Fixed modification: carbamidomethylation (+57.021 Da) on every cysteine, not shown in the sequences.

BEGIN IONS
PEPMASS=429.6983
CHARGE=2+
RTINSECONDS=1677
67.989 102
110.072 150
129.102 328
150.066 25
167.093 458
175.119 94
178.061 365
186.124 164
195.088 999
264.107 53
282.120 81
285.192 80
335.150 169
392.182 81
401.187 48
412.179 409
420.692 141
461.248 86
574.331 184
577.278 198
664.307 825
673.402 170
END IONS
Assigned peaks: y(1) +R at 175.119, y(2) +C at 335.150, y(4) +LE at 577.278, y(5) +S at 664.307, y(6)++ +H at 401.187, b(2) +GH at 195.088, b(3) +S at 282.120, y(6)-H2O++ at 392.182, b(3)-H2O at 264.107, a(2) at 167.093, p-H2O++ at 420.692, Imm-H at 110.072
Proposed peptides: {"GHSLECR": "99%"}
Mods: only the fixed ones; Calculated monoisotopic mass: 857.3814 Da; Share of listed intensity explained: 63%; Bond coverage: 5 of 6; Source protein: Biotin carboxylase (accC, Q88QD6); Residues: 335-341; Protein's organism: Pseudomonas putida; Residues whose order the peaks leave open: L4-E5

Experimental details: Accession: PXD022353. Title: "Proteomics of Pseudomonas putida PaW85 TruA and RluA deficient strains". Taxon: Pseudomonas putida KT2440. Sample details: strain: PaW85 (KT2440 isogenic); material: whole cells; genotype: truA deletion; medium: M9 glucose + casamino acids; time: mid-log phase. Protease used: trypsin. The spectra were recorded on LTQ Orbitrap XL.